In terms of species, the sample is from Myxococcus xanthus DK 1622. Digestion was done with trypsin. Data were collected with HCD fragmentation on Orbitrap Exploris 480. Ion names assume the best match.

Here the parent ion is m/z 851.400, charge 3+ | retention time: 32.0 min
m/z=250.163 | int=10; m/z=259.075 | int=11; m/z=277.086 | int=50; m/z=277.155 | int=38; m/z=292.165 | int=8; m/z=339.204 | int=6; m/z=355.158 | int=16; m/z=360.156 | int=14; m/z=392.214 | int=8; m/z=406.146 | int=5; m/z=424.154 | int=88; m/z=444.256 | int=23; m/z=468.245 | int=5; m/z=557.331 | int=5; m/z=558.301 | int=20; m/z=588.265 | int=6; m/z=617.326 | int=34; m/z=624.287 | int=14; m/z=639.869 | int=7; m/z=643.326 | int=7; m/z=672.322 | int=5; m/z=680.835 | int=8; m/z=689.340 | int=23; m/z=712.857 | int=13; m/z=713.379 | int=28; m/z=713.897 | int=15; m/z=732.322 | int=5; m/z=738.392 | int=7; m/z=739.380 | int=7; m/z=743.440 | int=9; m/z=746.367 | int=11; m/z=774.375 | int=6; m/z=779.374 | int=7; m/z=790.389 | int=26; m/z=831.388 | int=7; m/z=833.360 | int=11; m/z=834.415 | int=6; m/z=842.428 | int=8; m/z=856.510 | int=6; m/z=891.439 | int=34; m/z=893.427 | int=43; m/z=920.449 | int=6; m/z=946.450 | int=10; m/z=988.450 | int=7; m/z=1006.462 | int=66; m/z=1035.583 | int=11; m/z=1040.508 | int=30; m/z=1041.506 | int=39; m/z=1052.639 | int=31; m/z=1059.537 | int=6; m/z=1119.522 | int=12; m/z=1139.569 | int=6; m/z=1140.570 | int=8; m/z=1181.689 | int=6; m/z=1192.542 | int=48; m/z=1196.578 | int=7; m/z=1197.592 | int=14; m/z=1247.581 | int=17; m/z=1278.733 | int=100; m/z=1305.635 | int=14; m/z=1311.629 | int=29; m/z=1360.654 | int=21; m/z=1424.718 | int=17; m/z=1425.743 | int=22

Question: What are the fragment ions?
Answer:
444.256  y4
558.301  y5
689.340  y6
790.389  y7
891.439  y8
1006.462  y9
1192.542  y10
1305.635  y11
292.165  b2
779.374  b7
893.427  b8
1119.522  b10
1247.581  b11
624.287  b11(2+)
1360.654  b12
680.835  b12(2+)
831.388  b14(2+)
672.322  y6-NH3
988.450  y9-H2O
588.265  y10-NH3(2+)
468.245  internal PEQL

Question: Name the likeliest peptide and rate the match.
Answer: YKGLGEMNPEQLWDTTMNPATR
ID confidence: very high, 99%

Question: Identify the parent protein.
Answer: DNA gyrase subunit B (gyrB, O33367), residues 750 to 771.